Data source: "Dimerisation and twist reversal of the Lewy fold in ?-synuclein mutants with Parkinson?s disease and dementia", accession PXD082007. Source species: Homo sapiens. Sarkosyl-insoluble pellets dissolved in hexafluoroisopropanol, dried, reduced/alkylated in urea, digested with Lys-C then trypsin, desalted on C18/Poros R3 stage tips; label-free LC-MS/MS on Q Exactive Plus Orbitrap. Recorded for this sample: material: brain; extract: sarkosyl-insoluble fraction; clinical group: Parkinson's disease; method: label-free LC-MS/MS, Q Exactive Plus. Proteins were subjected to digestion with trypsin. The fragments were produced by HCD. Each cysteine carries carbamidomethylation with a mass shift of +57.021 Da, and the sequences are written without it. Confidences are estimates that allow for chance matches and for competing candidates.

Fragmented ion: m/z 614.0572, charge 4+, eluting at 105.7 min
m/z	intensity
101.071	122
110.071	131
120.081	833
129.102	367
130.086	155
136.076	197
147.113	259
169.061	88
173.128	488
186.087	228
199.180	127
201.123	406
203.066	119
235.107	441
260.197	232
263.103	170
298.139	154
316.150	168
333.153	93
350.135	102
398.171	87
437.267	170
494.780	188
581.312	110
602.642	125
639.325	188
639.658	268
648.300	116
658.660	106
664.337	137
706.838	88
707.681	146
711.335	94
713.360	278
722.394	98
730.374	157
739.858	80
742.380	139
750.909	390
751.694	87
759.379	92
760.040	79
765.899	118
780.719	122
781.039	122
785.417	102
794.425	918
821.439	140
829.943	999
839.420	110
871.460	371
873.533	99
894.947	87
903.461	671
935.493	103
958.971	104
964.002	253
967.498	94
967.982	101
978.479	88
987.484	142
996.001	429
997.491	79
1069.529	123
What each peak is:
* 147.113 = y1 +K
* 260.197 = y2 +L
* 873.533 = y7
* 437.267 = y7++
* 494.780 = y8++ +D
* 722.394 = y12++
* 750.909 = y13++ +G
* 794.425 = y14++ +S
* 829.943 = y15++ +A
* 903.461 = y16++ +M(+15.99)
* 602.642 = y16+++
* 967.498 = y17++ +Q
* 996.001 = y18++ +G
* 664.337 = y18+++
* 1069.529 = y19++ +F
* 713.360 = y19+++
* 751.694 = y20+++ +D
* 780.719 = y21+++ +S
* 201.123 = b2 +IS
* 316.150 = b3 +D
* 648.300 = b6 +FGQ
* 129.102 = y1-H2O
* 130.086 = y1-NH3
* 785.417 = y14-H2O++
* 871.460 = y16-CH4SO++
* 894.947 = y16-NH3++
* 935.493 = y17-CH4SO++
* 958.971 = y17-NH3++
* 964.002 = y18-CH4SO++
* 987.484 = y18-NH3++
* 298.139 = b3-H2O
* 173.128 = a2
* 186.087 = internal-GQ
* 203.066 = internal-SD
* 235.107 = internal-DF-CO
* 263.103 = internal-DF
* 333.153 = internal-FGQ
* 350.135 = internal-SDF
* 101.071 = Q immonium
* 120.081 = F immonium
Proposed sequence: ISDFGQM(+15.99)ASGLNIDDRRATELK
Estimated confidence: 0.99
Mods: oxidation on M7
Calculated monoisotopic mass: 2452.2016 Da
Mass error: -0.8 ppm
Bonds covered: 14 of 21
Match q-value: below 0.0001
Protein's organism: Homo sapiens
Neutral mass: 2452.200 Da
Residues the ladder does not order: L11-D14, R16-E20